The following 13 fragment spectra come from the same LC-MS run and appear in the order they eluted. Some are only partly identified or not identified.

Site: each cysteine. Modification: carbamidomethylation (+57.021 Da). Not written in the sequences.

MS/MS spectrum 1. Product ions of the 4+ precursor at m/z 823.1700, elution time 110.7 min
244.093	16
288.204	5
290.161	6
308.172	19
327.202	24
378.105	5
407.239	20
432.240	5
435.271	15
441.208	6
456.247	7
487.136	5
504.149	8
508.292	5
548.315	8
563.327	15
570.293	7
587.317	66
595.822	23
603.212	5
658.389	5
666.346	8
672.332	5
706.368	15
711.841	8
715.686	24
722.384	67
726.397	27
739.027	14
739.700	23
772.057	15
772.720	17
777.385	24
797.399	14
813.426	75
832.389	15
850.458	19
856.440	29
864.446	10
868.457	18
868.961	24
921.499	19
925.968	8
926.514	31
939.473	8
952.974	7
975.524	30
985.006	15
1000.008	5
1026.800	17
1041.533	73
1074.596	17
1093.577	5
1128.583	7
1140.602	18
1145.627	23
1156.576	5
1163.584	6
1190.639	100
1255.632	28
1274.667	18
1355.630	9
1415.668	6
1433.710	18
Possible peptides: {"HGLVTVDPTNEKFDPNLHEAVFQIPSANAK selected as M+1": 0.85}
Bonds covered: 13 of 29; Precursor neutral mass: 3288.651 Da (M+1 peak)
Identified fragments:
b3-H2O	290.161
b3	308.172
b4	407.239
int PSANA	441.208
b5	508.292
y6-NH3	570.293
y6	587.317
b18+++	672.332
y13++	706.368
b7	722.384
b20+++	739.027
b21+++	772.057
b14++	777.385
y23+++	856.440
y16++	868.457
y16++ iso1	868.961
y17++	925.968
b17++	939.473
y9	975.524
y10	1074.596
y11-NH3	1128.583
y11	1145.627
b11	1163.584
y12	1274.667

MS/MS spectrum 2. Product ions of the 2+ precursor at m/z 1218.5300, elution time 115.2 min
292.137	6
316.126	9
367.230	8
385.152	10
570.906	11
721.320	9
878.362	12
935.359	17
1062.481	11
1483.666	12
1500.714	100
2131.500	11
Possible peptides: {"ECITDCGVPNNIIADAEANCAK selected as M+1": 0.60}
Precursor neutral mass: 2435.045 Da (M+1 peak)
Identified fragments:
b3-H2O	385.152
y8	878.362
b8	935.359
y10	1062.481
y14-NH3	1483.666
y14	1500.714

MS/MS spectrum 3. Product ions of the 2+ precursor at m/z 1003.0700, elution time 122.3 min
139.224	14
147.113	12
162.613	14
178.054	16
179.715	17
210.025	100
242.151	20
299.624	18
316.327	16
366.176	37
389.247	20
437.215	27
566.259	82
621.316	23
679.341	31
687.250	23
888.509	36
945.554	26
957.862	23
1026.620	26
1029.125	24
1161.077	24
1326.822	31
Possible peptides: {"DIHAEIGNKPIALLCVLK selected as M+1": 0.90}
Bonds covered: 6 of 17; Precursor neutral mass: 2004.125 Da (M+1 peak)
Identified fragments:
y1	147.113
b3	366.176
b4	437.215
b5	566.259
b6	679.341
y16++	888.509

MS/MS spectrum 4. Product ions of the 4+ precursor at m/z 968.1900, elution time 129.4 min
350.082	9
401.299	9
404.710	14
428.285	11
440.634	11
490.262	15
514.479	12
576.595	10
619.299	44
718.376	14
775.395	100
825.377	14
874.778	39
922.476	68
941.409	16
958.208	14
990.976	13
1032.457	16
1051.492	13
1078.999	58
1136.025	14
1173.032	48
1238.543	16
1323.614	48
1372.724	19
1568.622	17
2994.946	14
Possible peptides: {"DKYDSVCHTPDGVRPIMGQWMSEEQFGVELDSR selected as M+1": 0.65, "DKYDSVCHTPDGVRPIMGQWMSEEQ[Deamidated]FGVELDSR": 0.25}
Precursor neutral mass: 3868.731 Da (M+1 peak)
Identified fragments (first sequence):
y4	490.262
b15+++	576.595
y5	619.299
y6	718.376
y7	775.395
b21+++	825.377
y8	922.476
b19++	1078.999

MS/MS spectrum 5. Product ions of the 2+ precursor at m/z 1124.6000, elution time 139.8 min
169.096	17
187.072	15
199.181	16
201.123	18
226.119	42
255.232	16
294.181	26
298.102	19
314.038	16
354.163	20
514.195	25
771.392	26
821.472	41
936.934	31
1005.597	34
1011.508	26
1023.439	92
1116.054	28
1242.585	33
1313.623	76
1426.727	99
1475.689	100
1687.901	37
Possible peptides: {"ILLACHLLANVYTNEEVFK selected as M+1": 0.60}
Precursor neutral mass: 2247.185 Da (M+1 peak)
Identified fragments:
a2	199.181
y2	294.181
b7	821.472
b9	1005.597
y10	1242.585
y11	1313.623
y12	1426.727

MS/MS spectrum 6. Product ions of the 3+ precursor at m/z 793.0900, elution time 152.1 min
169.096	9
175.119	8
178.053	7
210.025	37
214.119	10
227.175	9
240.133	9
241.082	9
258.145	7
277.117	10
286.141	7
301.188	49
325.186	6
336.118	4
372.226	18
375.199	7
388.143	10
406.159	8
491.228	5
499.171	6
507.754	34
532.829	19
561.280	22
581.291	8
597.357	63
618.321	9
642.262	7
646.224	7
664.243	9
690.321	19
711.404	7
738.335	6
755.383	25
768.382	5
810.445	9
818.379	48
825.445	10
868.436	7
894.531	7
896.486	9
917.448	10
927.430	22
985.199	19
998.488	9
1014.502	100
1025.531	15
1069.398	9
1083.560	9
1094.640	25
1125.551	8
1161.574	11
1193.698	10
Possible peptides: {"LPACANQILEKLEANLPEAPGK selected as M+1": 0.90}
Bonds covered: 8 of 21; Precursor neutral mass: 2376.248 Da (M+1 peak)
Identified fragments:
y3	301.188
y4	372.226
y6-NH3	581.291
y7	711.404
b7-NH3	738.335
y8	825.445
b8	868.436
y9	896.486
y10	1025.531
y20++	1083.560

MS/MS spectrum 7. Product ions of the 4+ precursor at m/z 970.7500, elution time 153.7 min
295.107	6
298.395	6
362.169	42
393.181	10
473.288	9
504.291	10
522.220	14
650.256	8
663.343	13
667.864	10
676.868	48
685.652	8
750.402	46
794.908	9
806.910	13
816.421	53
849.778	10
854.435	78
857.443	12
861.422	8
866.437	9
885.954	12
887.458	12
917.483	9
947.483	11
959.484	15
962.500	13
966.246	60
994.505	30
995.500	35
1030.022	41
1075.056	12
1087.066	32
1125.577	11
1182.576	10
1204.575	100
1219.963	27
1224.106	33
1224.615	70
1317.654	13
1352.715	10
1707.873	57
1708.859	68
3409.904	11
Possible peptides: {"HSIVLRPFVTSDFMTGQAAIPGVHLPEETLIEMDK selected as M+1": 0.45, "HSIVLRPFVTSDFMTGQ[Deamidated]AAIPGVHLPEETLIEMDK": 0.15}
Precursor neutral mass: 3878.971 Da (M+1 peak)
Identified fragments (first sequence):
y3	393.181
int PGVHL	504.291
y4	522.220
b18+++	663.343
b12-H2O++	667.864
b12++	676.868
b13++	750.402
b14-H2O++	806.910
y15++	854.435
b15-H2O++	857.443
b15++	866.437
b16-H2O++	885.954
precursor-NH3++++	966.246
b18++	994.505
b19++	1030.022
y10	1204.575
y11	1317.654
b12	1352.715
y15	1707.873

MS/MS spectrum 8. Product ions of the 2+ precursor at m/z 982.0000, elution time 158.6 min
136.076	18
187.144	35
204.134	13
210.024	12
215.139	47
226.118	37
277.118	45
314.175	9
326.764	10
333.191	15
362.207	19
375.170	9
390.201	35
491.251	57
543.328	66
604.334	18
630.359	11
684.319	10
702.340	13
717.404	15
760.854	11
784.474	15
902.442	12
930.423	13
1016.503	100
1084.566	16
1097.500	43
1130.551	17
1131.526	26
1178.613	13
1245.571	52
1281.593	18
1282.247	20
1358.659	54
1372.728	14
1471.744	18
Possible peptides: {"TLFEIIDNPDSSSPLWK selected as M+1": 0.90}
Bonds covered: 10 of 16; Precursor neutral mass: 1961.985 Da (M+1 peak)
Identified fragments:
a2	187.144
b2	215.139
int FE	277.118
y2	333.191
b3	362.207
int LFE	390.201
b4	491.251
y4	543.328
b5	604.334
y5	630.359
y9	1016.503
y10	1130.551
y11	1245.571
y12	1358.659
y13	1471.744

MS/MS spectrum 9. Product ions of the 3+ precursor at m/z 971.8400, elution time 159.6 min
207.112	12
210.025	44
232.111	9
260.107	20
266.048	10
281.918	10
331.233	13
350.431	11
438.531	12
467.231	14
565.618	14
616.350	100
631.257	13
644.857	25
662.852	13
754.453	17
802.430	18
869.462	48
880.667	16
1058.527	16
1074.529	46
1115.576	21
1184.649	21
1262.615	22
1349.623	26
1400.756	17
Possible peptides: {"VPITEARPIYFIYSGMGSQWPGMAIK selected as M+1": 0.60}
Precursor neutral mass: 2912.498 Da (M+1 peak)
Identified fragments:
int GMA	260.107
y3	331.233
y6	616.350
y7	802.430
y10	1074.529
y12	1262.615
y13	1349.623

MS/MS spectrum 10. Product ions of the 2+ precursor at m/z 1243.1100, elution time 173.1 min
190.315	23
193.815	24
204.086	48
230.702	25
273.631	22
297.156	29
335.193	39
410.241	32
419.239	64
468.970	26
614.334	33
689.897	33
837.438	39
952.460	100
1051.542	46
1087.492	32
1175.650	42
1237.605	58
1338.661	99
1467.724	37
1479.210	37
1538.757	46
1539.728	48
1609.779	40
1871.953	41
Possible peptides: {"SVGALWFNAAETWVDTQSSVTSK selected as M+1": 0.85}
Bonds covered: 10 of 22; Precursor neutral mass: 2484.205 Da (M+1 peak)
Identified fragments:
b4-H2O	297.156
y3	335.193
b5-H2O	410.241
b6	614.334
y8	837.438
y9	952.460
y10	1051.542
y11	1237.605
y12	1338.661
y13	1467.724
y14	1538.757
y15	1609.779

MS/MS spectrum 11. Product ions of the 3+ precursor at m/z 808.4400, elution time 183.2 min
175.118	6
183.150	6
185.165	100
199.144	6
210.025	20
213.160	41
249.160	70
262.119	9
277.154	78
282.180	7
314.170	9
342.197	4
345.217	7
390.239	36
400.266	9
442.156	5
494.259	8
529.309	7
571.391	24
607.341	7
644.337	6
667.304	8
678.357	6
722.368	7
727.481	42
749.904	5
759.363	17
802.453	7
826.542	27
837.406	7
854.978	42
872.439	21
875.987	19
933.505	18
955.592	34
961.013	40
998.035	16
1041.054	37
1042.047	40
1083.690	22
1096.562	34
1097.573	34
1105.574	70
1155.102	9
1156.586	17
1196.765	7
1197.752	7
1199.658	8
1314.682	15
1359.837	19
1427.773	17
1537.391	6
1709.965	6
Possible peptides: {"LVESENFEDYLKEVGVGLLLR selected as M+1": 0.95}
Bonds covered: 13 of 20; Precursor neutral mass: 2422.298 Da (M+1 peak)
Identified fragments:
y1	175.118
a2	185.165
b2	213.160
int YL-CO	249.160
int NF	262.119
int YL	277.154
b3	342.197
y5	571.391
y7	727.481
y14++	802.453
y8	826.542
y15++	875.987
y9	955.592
y18++	1041.054
y10	1083.690
y19-H2O++	1096.562
y19++	1105.574
y20++	1155.102
y11	1196.765
y12	1359.837

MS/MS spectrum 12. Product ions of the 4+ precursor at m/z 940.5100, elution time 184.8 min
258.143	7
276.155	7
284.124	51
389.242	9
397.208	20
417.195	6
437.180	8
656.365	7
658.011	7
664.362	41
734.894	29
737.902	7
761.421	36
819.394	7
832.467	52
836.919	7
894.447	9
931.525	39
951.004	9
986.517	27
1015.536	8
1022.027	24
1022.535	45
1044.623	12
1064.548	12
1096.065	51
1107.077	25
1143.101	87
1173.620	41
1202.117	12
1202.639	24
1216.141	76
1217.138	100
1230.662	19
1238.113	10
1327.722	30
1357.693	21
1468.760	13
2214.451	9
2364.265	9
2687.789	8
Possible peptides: {"AGIPGAAGPHCAIFNPLRVELAAFPGELVAMQLIEK selected as M+1": 0.90}
Bonds covered: 10 of 35; Precursor neutral mass: 3758.011 Da (M+1 peak)
Identified fragments:
y2-H2O	258.143
y2	276.155
int PGE	284.124
y3	389.242
int PGEL	397.208
y12++	664.362
y13++	737.902
y6	761.421
y7	832.467
y8	931.525
y9	1044.623
b22++	1107.077
b24++	1216.141
y11	1230.662
y12	1327.722
b27++	1357.693

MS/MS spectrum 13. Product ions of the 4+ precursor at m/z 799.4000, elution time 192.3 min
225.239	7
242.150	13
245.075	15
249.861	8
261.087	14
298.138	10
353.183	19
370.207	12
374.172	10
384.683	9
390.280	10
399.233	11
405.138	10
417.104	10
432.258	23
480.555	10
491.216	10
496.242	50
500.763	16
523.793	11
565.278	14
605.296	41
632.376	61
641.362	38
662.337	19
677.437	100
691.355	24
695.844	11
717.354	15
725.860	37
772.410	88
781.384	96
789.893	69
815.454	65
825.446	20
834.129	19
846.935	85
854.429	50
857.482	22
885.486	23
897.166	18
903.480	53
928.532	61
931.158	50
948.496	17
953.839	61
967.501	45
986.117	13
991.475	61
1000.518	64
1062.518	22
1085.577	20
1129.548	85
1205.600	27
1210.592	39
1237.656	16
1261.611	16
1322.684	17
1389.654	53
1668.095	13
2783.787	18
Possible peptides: {"IREIEMLDEMELLQQLFAHYCVVSAR selected as M+1": 0.95}
Bonds covered: 17 of 25; Precursor neutral mass: 3193.571 Da (M+1 peak)
Identified fragments:
int LQ	242.150
int DE	245.075
int LQQ	370.207
int IEM	374.172
b3	399.233
y4	432.258
y8++	496.242
b8++	500.763
b9++	565.278
y10++	605.296
b5	641.362
y6	691.355
y12-NH3++	717.354
y12++	725.860
b6	772.410
y13-NH3++	781.384
y13++	789.893
y7	854.429
b7	885.486
y16++	967.501
y8	991.475
b8	1000.518
y9	1062.518
b9	1129.548
y11	1322.684
b11	1389.654

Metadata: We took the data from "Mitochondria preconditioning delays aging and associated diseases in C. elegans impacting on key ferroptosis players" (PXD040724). The sample was taken from Caenorhabditis elegans. About 4000 worms per sample lysed with a TissueLyser II, in-solution tryptic digestion, micro-SPE clean-up, LC-MS/MS on a Q Exactive. Digestion: trypsin. What were the spectra measured on? Q Exactive.